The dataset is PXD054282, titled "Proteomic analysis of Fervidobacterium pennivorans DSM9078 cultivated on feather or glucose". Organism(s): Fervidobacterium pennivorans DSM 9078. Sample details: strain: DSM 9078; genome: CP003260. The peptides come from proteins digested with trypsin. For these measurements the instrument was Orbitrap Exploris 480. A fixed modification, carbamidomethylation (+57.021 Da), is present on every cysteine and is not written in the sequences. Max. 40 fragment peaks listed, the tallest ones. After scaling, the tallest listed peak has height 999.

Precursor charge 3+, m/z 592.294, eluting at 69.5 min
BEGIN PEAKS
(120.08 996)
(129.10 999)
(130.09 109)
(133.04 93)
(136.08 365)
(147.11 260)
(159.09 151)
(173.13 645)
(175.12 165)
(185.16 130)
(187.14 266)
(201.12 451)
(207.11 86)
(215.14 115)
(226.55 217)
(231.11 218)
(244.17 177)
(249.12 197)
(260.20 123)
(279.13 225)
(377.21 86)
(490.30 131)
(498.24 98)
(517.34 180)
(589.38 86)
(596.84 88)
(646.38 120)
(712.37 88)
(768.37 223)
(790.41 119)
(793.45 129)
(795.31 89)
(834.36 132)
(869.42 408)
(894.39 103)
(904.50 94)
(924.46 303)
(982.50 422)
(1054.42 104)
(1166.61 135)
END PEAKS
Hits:
  EFGM(+15.99)KPFEFEGTVLK [fairly high]
Modified residues: oxidation on M4; Monoisotopic mass: 1773.8648 Da; Source protein: Formate hydrogenlyase subunit 3/multisubunit Na+/H+ antiporter, MnhD subunit (Ferpe_2015, H9UEW9); Residues: 472-486; Species: Fervidobacterium pennivorans; Observed mass: 1773.860 Da; Residues the ladder does not order: E1-K5, P6-E8, G11-V13
Annotated peaks:
BEGIN PEAKS
(120.08 996) "imm. F"
(129.10 999) "y1-H2O"
(130.09 109) "y1-NH3"
(133.04 93) "?"
(136.08 365) "?"
(147.11 260) "y1"
(159.09 151) "?"
(173.13 645) "?"
(175.12 165) "?"
(185.16 130) "?"
(187.14 266) "?"
(201.12 451) "?"
(207.11 86) "?"
(215.14 115) "?"
(226.55 217) "?"
(231.11 218) "?"
(244.17 177) "?"
(249.12 197) "a2"
(260.20 123) "y2"
(279.13 225) "?"
(377.21 86) "?"
(490.30 131) "?"
(498.24 98) "?"
(517.34 180) "y5"
(589.38 86) "?"
(596.84 88) "?"
(646.38 120) "y6"
(712.37 88) "y12-H2O++"
(768.37 223) "?"
(790.41 119) "?"
(793.45 129) "y7"
(795.31 89) "?"
(834.36 132) "?"
(869.42 408) "?"
(894.39 103) "?"
(904.50 94) "?"
(924.46 303) "?"
(982.50 422) "?"
(1054.42 104) "?"
(1166.61 135) "y10"
END PEAKS